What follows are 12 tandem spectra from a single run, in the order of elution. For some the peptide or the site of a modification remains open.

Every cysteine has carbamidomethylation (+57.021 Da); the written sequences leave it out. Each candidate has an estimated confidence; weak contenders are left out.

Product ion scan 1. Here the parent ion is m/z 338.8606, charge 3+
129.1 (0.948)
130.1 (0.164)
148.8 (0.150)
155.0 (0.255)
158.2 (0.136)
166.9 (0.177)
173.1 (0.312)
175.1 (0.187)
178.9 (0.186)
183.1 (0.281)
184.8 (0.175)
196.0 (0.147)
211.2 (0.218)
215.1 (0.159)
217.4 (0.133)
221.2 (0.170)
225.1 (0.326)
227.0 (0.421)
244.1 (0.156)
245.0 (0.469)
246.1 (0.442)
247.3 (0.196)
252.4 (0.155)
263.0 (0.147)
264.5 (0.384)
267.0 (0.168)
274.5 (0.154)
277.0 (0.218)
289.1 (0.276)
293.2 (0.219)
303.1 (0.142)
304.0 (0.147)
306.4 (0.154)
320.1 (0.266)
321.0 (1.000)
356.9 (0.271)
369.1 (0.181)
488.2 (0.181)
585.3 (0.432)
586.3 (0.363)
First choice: AETKPLEAR
Assignment confidence: almost certain
Also possible: n/a
Mods: none | Calculated monoisotopic mass: 1013.5506 Da | Residues the ladder does not order: A1-K4, E7-A8
Fragment ions: 175.1: y1 +R, 488.2: y4 +LEA, 245.0: y4 2+, 585.3: y5 +P, 293.2: y5 2+, 264.5: b5 2+, 321.0: b6 2+ +L, 173.1: a2

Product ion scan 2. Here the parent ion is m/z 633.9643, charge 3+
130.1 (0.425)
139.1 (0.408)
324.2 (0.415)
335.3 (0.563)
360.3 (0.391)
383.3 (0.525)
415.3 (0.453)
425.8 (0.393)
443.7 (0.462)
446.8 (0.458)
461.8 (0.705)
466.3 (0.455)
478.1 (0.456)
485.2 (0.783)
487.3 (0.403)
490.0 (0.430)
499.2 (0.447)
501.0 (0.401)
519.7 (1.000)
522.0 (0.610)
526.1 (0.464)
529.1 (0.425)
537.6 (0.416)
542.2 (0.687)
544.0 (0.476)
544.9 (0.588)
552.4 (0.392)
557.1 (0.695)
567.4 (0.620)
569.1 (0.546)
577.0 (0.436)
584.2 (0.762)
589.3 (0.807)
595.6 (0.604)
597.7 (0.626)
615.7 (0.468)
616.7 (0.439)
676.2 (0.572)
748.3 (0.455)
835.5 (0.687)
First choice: KHS[+79.9663]PPSS[+79.9663]PSSTTTLGKK
Assignment confidence: about even
Also possible: KHS[+79.9663]PPSSPS[+79.9663]STTTLGKK (less likely); KHS[+79.9663]PPS[+79.9663]SPSSTTTLGKK (less likely)
Fragment ions, assuming the first: 748.3: y7, 835.5: y8 +S, 461.8: y9 2+ +S, 577.0: b10 2+, 490.0: b8 2+ or y14 3+

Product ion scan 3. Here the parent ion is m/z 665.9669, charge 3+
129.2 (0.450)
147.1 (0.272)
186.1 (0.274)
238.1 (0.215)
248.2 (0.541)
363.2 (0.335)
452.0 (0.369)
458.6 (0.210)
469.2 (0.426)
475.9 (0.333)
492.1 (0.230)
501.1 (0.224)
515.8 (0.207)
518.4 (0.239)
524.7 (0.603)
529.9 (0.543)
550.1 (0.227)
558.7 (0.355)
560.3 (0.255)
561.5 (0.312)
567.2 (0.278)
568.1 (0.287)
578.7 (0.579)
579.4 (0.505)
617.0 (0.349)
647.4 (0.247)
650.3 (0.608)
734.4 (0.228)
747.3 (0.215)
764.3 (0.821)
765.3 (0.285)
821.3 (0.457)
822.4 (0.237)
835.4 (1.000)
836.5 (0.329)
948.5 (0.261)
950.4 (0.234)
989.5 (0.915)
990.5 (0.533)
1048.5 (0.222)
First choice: DKVHSGS[+79.9663]EQLANASEDTK
Assignment confidence: about even
Also possible: DKVHS[+79.9663]GSEQLANASEDTK (less likely)
Fragment ions, assuming the first: 147.1: y1 +K, 248.2: y2 +T, 363.2: y3 +D, 492.1: y4 +E, 579.4: y5 +S, 650.3: y6 +A, 764.3: y7 +N, 835.4: y8 +A, 948.5: y9 +L, 567.2: b5, 1048.5: b9, 524.7: b9 2+, 617.0: b11 2+ +LA, 129.2: y1-H2O, 747.3: y7-NH3, 950.4: b9-H3PO4, 475.9: b9-H3PO4 2+, 515.8: b9-H2O 2+, 568.1: b11-H3PO4 2+, 765.3: y7 M+1, 836.5: y8 M+1

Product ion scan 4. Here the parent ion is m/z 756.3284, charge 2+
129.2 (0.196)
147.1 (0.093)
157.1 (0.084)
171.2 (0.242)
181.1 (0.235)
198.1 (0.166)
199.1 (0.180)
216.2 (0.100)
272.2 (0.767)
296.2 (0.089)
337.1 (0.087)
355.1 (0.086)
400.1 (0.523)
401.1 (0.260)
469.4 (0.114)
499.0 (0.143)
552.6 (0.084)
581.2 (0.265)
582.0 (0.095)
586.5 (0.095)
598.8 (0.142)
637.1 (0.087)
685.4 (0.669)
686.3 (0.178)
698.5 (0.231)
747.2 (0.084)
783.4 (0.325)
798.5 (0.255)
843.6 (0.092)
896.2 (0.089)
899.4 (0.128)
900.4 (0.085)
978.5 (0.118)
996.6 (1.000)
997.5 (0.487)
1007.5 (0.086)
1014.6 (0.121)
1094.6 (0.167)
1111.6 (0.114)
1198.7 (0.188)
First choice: QSSDPTISEQS[+79.9663]PR
Assignment confidence: almost certain
Also possible: n/a
Mods: phosphorylation on S11 | Calculated monoisotopic mass: 1510.6301 Da | Residues the ladder does not order: Q1-S2, S3-D4, S8-S11, P12-R13
Fragment ions: 272.2: y2 +PR, 783.4: y6, 896.2: y7 +I, 997.5: y8 +T, 1094.6: y9 +P, 216.2: b2 +QS, 157.1: y1-H2O, 469.4: y4-H3PO4, 685.4: y6-H3PO4, 899.4: y8-H3PO4, 996.6: y9-H3PO4, 1111.6: y10-H3PO4, 1198.7: y11-H3PO4, 198.1: b2-H2O, 199.1: b2-NH3, 400.1: b4-H2O or y7-H3PO4 2+, 499.0: y9-H3PO4 2+ or y8 2+, 798.5: y7-H3PO4 or b8-H2O, 747.2: prec-H2O 2+, 686.3: y6-H3PO4 M+1, 900.4: y8-H3PO4 M+1

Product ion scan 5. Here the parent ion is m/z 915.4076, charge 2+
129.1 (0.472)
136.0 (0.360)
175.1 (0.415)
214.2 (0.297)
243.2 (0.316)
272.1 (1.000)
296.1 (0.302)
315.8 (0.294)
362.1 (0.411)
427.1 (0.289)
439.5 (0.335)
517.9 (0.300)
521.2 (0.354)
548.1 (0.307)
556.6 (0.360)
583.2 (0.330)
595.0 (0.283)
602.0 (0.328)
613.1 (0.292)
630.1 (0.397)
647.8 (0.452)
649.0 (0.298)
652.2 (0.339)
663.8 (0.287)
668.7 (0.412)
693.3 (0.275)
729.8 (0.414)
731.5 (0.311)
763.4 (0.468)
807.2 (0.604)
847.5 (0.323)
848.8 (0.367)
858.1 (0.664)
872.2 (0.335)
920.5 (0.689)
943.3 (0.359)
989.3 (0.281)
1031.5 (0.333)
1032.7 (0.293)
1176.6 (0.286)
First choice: SSTPS[+79.9663]NQQLNTTEAGSK
Assignment confidence: more likely than not
Also possible: SST[+79.9663]PSNQQLNTTEAGSK (less likely)
Fragment ions, assuming the first: 362.1: y4, 693.3: y7 +TTE, 807.2: y8 +N, 920.5: y9 +L, 1176.6: y11 +QQ, 872.2: y16 2+, 175.1: b2 +SS, 129.1: y1-H2O

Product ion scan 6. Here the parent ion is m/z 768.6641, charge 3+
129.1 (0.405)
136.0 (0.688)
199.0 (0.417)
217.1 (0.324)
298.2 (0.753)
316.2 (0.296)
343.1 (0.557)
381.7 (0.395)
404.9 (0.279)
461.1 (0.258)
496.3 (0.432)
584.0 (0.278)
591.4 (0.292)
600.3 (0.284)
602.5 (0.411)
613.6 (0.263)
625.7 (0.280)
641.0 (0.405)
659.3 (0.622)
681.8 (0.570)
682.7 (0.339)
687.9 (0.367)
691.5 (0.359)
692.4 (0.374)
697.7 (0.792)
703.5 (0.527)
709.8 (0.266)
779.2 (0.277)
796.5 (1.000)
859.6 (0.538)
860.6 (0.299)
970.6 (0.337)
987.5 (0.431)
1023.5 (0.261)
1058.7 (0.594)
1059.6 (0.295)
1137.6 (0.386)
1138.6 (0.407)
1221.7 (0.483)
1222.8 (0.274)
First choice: RTS[+79.9663]STSS[+79.9663]HYNNINADLHAR
Assignment confidence: less likely
Also possible: RTSS[+79.9663]TSS[+79.9663]HYNNINADLHAR (less likely); RTSSTS[+79.9663]S[+79.9663]HYNNINADLHAR (less likely); RTSST[+79.9663]SS[+79.9663]HYNNINADLHAR (less likely)
Fragment ions, assuming the first: 496.3: y4, 796.5: y7 +NAD, 1023.5: y9 +NI, 1137.6: y10 +N, 584.0: b9 2+, 129.1: a1, 136.0: imm Y

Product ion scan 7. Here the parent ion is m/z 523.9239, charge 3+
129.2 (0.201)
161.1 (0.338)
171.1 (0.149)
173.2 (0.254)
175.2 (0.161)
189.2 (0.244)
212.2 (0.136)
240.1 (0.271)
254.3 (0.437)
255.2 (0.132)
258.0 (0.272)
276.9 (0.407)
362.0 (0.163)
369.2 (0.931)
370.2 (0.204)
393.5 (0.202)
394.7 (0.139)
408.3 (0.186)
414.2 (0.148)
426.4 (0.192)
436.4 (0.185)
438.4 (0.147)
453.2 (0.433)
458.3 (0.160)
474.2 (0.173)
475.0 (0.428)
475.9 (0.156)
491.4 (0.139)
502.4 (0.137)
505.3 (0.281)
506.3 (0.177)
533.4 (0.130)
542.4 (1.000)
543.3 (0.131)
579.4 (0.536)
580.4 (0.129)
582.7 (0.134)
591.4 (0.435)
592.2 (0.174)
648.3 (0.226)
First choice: TSSIPNSHS[+79.9663]PIPPR
Assignment confidence: highly likely
Also possible: TSSIPNS[+79.9663]HSPIPPR (less likely)
Mods: phosphorylation on S9 | Calculated monoisotopic mass: 1568.7348 Da | Residues the ladder does not order: T1-S2, S3-I4, P5-S9, P10-I11
Fragment ions, assuming the first: 175.2: y1 +R, 369.2: y3 +PP, 579.4: y5 +PI, 591.4: y10 2+, 189.2: b2 +TS, 254.3: y2-H2O, 393.5: y7-H3PO4 2+, 171.1: b2-H2O, 161.1: a2, 542.4: y10-H3PO4 2+ or y9 2+, 648.3: y11 2+ or y6-H3PO4, 491.4: prec-H3PO4 3+, 370.2: y3 M+1, 580.4: y5 M+1

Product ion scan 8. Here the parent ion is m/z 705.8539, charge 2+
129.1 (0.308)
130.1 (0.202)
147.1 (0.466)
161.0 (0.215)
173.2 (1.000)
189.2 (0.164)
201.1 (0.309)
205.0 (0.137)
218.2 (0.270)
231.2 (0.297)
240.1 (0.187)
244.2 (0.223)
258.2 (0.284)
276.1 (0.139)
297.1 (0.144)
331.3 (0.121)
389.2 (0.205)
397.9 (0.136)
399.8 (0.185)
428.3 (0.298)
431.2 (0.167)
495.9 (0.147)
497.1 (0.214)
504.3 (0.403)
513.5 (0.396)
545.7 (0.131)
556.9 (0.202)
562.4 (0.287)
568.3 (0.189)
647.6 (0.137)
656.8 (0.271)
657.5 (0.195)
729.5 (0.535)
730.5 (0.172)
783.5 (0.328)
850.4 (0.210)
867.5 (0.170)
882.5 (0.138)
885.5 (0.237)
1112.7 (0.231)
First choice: SIDDVSKAS[+79.9663]PLAK
Assignment confidence: highly likely
Also possible: SIDDVS[+79.9663]KASPLAK (less likely)
Mods: phosphorylation on S9 | Calculated monoisotopic mass: 1409.6803 Da | Residues the ladder does not order: S1-I2, V5-S6, K7-S9
Fragment ions, assuming the first: 147.1: y1 +K, 218.2: y2 +A, 331.3: y3 +L, 428.3: y4 +P, 397.9: y7 2+ +KAS[+79.9663], 201.1: b2 +SI, 431.2: b4 +DD, 129.1: y1-H2O, 497.1: y5-H3PO4, 568.3: y6-H3PO4, 783.5: y8-H3PO4, 882.5: y9-H3PO4, 1112.7: y11-H3PO4, 556.9: y11-H3PO4 2+, 885.5: b9-H3PO4, 173.2: a2, 656.8: prec-H3PO4 2+

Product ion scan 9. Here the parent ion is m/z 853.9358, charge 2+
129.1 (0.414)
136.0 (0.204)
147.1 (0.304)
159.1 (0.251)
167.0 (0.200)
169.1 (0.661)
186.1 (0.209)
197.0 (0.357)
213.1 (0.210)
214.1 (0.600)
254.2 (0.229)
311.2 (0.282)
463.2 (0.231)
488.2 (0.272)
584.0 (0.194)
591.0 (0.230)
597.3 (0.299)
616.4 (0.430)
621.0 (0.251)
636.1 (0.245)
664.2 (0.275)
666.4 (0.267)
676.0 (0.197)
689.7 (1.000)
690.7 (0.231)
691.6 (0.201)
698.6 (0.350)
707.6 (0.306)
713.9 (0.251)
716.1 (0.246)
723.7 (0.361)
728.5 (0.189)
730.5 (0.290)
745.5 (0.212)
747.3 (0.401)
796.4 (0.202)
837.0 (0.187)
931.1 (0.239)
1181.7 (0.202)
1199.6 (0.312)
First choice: VNPVGSS[+79.9663]KLEQNNIK
Assignment confidence: about even
Also possible: VNPVGS[+79.9663]SKLEQNNIK (less likely)
Fragment ions, assuming the first: 147.1: y1 +K, 488.2: y4 +NNI, 616.4: y5 +Q, 745.5: y6 +E, 621.0: y10 2+, 747.3: y13 2+ +PVG, 214.1: b2 +VN, 311.2: b3 +P, 129.1: y1-H2O, 1199.6: y11-H3PO4, 197.0: b2-NH3, 186.1: a2, 698.6: y13-H3PO4 2+ or y12 2+

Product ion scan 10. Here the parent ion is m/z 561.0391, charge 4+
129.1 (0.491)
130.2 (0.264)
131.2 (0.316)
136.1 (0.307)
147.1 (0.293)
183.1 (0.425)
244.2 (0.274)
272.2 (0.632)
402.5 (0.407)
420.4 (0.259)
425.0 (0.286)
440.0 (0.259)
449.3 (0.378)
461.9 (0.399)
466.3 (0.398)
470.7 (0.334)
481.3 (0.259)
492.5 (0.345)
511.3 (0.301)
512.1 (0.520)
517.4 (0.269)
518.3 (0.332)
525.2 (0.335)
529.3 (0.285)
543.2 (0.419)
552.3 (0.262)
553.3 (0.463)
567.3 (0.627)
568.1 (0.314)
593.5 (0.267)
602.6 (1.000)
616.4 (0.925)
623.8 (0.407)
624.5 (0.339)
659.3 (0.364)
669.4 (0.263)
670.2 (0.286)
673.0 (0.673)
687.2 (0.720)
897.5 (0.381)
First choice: KGS[+79.9663]NNSNRPPVIPLGTQEPR
Assignment confidence: more likely than not
Also possible: KGSNNS[+79.9663]NRPPVIPLGTQEPR (less likely)
Fragment ions, assuming the first: 272.2: y2 +PR, 529.3: y4 +QE, 687.2: y6 +GT, 897.5: y8 +PL, 616.4: b11 2+, 673.0: b12 2+ +I, 669.4: y6-H2O, 670.2: y6-NH3, 623.8: b12-H3PO4 2+, 481.3: b13 3+ or y13-H2O 3+, 518.3: b9 2+ or b10-H3PO4 2+

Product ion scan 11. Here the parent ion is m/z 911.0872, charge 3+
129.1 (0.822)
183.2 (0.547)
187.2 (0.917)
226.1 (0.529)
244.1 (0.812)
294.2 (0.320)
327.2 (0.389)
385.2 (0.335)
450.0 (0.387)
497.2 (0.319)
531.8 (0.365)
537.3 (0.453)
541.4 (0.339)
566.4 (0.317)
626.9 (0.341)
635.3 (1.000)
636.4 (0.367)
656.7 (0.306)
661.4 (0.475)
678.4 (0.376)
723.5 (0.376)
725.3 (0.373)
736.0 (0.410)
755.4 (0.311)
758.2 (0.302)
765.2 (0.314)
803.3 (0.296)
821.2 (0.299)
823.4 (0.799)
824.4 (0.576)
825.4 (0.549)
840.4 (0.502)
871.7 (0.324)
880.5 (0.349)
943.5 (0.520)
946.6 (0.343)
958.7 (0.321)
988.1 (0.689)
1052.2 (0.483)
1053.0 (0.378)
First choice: KQQPTGDSTPSGTATNS[+79.9663]AVSTPLT[+79.9663]PK
Assignment confidence: less likely
Also possible: KQQPTGDSTPSGTAT[+79.9663]NSAVSTPLT[+79.9663]PK (less likely); KQQPTGDSTPS[+79.9663]GTATNSAVSTPLT[+79.9663]PK (less likely); KQQPTGDSTPSGT[+79.9663]ATNSAVSTPLT[+79.9663]PK (less likely)
Fragment ions, assuming the first: 244.1: y2 +PK, 635.3: y5 +PLT[+79.9663], 823.4: y7 +ST, 803.3: y15 2+, 385.2: b3 +KQQ, 755.4: b7, 943.5: b9 +ST, 226.1: y2-H2O, 327.2: y3-H3PO4, 537.3: y5-H3PO4, 821.2: b17-H3PO4 2+, 129.1: y1-H2O or b2 2+, 636.4: y5 M+1

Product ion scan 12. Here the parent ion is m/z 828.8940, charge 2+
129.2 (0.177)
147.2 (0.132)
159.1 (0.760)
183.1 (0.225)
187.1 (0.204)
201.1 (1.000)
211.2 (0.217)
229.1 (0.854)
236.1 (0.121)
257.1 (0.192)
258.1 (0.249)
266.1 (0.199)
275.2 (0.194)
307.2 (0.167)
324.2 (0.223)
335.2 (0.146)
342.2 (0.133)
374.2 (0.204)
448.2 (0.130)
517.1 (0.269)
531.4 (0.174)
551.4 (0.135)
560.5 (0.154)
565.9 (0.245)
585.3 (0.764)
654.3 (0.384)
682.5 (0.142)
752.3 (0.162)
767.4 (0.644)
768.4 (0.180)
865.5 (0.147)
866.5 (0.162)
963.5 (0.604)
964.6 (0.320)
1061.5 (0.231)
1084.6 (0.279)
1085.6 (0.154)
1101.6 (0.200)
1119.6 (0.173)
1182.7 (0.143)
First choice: EVLSS[+79.9663]PVLS[+79.9663]PNVQK
Assignment confidence: highly likely
Also possible: EVLS[+79.9663]SPVLS[+79.9663]PNVQK (less likely)
Mods: phosphorylation on S5 and phosphorylation on S9 | Calculated monoisotopic mass: 1655.7573 Da | Residues the ladder does not order: E1-V2, S4-S5, P6-V7, P10-N11
Fragment ions, assuming the first: 147.2: y1 +K, 275.2: y2 +Q, 374.2: y3 +V, 585.3: y5 +PN, 752.3: y6 +S[+79.9663], 865.5: y7 +L, 1061.5: y9 +PV, 531.4: y9 2+, 229.1: b2 +EV, 342.2: b3 +L, 129.2: y1-H2O, 257.1: y2-H2O, 258.1: y2-NH3, 654.3: y6-H3PO4, 767.4: y7-H3PO4, 866.5: y8-H3PO4, 963.5: y9-H3PO4, 565.9: y10-H3PO4 2+, 211.2: b2-H2O, 324.2: b3-H2O, 201.1: a2, 768.4: y7-H3PO4 M+1

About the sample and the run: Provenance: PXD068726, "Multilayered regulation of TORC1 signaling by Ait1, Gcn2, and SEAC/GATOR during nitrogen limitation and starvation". Source species: Saccharomyces cerevisiae. The peptides result from digestion with trypsin. Source instrument: Orbitrap Fusion Lumos. Low-resolution MS/MS; allow 0.5 m/z on fragment masses.